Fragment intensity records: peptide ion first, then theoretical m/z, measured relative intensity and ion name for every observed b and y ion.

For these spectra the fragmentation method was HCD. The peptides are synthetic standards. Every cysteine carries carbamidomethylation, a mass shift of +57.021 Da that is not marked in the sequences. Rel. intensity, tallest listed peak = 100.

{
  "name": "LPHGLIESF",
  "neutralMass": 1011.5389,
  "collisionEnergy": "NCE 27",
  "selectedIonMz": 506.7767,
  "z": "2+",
  "MZ": [166.086,211.144,253.118,348.203,380.721,382.161,405.224,424.237,495.245,518.309,631.393,760.435,847.467,899.462],
  "RelativeIntensity": [100.0,2.0,90.0,5.0,5.0,5.0,7.0,9.0,1.0,23.0,34.0,63.0,37.0,2.0],
  "annotation": ["y1","b2","y2","b3","b7 2+","y3","b4","b8 2+","y4","b5","b6","b7","b8","y8"]
}

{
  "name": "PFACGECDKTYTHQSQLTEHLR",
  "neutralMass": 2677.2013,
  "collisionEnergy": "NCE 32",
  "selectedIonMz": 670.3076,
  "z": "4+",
  "MZ": [175.119,245.128,316.166,425.262,554.305,594.912,624.826,655.352,662.260,768.436,788.355,807.405,812.034,861.057,871.453,896.495,983.527,1008.981,1073.503,1102.013,1111.585],
  "RelativeIntensity": [23.1,53.9,23.1,23.1,15.4,15.4,23.1,46.1,15.4,53.9,69.2,15.4,84.6,46.1,15.4,38.5,100.0,15.4,15.4,30.8,30.8],
  "annotation": ["y1","b2","b3","y3","y4","b15 3+","y10 2+","y5","b6","y6","y19 3+","y13 2+","y20 3+","y21 3+","y14 2+","y7","y8","y16 2+","y17 2+","y18 2+","y9"]
}

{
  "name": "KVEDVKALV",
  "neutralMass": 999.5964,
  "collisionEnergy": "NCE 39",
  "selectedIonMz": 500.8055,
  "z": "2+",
  "MZ": [118.086,228.171,231.170,357.213,385.724,430.302,442.266,472.240,529.371,571.309,699.404,770.441,773.440],
  "RelativeIntensity": [27.3,100.0,100.0,27.3,45.4,54.6,18.2,63.7,18.2,72.8,27.3,27.3,18.2],
  "annotation": ["y1","b2","y2","b3","b7 2+","y4","b8 2+","b4","y5","b5","b6","b7","y7"]
}

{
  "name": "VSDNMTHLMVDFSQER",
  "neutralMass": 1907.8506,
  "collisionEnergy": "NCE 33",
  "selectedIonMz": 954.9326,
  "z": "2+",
  "MZ": [175.119,187.108,302.135,304.162,416.178,432.220,519.252,547.218,631.303,648.266,666.321,681.827,739.326,747.347,781.348,785.325,804.369,861.882,880.416,898.409,905.398,1011.456,1029.449,1124.541,1128.518,1243.545,1261.599,1362.647,1390.613,1477.645,1493.688,1607.730],
  "RelativeIntensity": [24.0,4.0,3.0,4.0,13.0,5.0,11.0,8.0,23.0,4.0,65.0,8.0,6.0,7.0,37.0,28.0,13.0,10.0,45.0,24.0,15.0,100.0,12.0,73.0,7.0,10.0,55.0,30.0,3.0,1.0,3.0,2.0],
  "annotation": ["y1","b2","b3","y2","b4","y3","y4","b5","y10 2+","b6","y5","y11 2+","b13 2+","y12 2+","y6","b7","y13 2+","y14 2+","y7","b8","y15 2+","y8","b9","y9","b10","b11","y10","y11","b12","b13","y12","y13"]
}